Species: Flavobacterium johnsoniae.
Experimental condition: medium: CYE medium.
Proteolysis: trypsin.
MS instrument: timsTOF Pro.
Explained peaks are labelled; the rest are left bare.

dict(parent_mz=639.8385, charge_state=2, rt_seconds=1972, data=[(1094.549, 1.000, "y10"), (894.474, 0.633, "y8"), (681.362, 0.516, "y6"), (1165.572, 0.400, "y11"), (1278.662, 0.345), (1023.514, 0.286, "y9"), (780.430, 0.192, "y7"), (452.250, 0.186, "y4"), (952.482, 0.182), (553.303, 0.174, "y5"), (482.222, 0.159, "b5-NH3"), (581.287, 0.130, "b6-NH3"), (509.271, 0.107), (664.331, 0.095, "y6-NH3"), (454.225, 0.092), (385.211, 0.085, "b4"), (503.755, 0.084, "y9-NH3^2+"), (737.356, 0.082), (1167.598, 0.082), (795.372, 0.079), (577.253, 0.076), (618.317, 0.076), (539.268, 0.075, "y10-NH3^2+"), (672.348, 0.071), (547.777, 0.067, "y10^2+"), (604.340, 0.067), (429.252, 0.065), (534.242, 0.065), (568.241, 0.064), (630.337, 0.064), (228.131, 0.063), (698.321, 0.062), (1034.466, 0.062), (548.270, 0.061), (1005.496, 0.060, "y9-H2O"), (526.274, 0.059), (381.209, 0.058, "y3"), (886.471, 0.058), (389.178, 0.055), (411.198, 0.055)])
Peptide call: IAAENVQTASFK
Confidence: firm, 99%
Modifications: none
Chemical formula: C56H91N15O19
Calculated monoisotopic mass: 1277.6616 Da
Intensity explained: 68%
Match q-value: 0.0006
Observed mass: 1277.662 Da